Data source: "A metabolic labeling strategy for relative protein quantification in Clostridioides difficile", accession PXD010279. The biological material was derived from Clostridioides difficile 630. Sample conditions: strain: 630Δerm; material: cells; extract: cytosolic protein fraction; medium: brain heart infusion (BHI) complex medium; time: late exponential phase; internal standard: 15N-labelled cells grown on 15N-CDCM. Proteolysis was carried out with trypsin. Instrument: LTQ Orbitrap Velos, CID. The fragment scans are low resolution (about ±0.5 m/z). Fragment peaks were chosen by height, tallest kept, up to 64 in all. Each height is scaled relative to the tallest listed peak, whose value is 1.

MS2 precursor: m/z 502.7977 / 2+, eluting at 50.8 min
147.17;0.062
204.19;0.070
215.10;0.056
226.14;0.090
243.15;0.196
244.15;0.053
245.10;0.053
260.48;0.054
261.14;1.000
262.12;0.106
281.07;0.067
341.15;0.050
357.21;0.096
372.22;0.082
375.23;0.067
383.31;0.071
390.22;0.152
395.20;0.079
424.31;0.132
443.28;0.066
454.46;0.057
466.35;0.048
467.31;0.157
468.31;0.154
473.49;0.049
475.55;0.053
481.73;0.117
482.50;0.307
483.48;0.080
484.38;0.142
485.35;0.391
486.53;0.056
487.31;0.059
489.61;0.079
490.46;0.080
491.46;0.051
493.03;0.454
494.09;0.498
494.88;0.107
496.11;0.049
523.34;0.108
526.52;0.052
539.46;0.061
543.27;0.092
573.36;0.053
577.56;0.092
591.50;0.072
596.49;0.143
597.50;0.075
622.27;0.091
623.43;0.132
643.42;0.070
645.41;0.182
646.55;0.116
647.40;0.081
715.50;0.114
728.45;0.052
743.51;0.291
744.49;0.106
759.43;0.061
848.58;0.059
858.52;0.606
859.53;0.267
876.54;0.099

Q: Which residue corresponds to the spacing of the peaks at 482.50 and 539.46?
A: The step is 56.96; glycine (G) has residue mass 57.02 and matches it.

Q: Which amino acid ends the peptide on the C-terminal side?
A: Residue: lysine (K).

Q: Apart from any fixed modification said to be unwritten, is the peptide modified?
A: No reportable modification.

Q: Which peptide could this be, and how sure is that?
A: RLIVGGFDK
How sure: 99%

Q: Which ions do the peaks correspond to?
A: 858.52 b8; 494.09 parent-H2O^2+; 482.50 b4; 743.51 b7; 859.53 b8 isotope; 596.49 b6; 715.50 a7; 523.34 y5; 744.49 b7 isotope; 622.27 y6; 483.48 b4 isotope; 597.50 b6 isotope; 383.31 b3; 147.17 y1; 539.46 b5; 848.58 y8; 454.46 a4; 245.10 y2-NH3; 466.35 y4